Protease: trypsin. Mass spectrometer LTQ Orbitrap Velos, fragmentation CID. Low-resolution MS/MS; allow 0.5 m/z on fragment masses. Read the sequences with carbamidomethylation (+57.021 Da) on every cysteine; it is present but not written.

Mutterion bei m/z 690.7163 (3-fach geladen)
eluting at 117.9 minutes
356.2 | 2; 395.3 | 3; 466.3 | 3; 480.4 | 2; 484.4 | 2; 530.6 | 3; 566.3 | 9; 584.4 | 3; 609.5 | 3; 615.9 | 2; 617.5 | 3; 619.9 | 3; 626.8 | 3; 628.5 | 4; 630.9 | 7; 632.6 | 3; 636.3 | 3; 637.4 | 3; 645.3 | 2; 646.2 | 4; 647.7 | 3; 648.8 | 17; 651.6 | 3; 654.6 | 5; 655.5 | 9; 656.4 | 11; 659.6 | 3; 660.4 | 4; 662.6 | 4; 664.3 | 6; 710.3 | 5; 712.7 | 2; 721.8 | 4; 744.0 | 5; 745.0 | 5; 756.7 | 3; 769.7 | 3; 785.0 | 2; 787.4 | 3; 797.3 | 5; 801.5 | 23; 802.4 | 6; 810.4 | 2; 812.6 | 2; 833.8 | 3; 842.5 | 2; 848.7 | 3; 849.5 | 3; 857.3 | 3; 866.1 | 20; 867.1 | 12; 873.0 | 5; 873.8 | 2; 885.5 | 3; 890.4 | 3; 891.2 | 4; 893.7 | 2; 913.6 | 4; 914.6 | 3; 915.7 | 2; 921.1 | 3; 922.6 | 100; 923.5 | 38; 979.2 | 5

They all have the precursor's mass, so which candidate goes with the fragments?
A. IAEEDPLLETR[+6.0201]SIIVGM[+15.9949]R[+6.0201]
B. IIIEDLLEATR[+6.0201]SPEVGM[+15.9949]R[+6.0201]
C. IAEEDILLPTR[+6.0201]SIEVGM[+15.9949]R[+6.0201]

Choose B, IIIEDLLEATR[+6.0201]SPEVGM[+15.9949]R[+6.0201]. Matched b and y ions by option: 11 for A, 16 for B and 3 for C.

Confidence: confident
Ion assignments:
922.6  y16(2+)
801.5  y14(2+)
866.1  y15(2+)
566.3  y10(2+) or b5-H2O
710.3  y6
797.3  y7
584.4  b5
484.4  y4
810.4  b7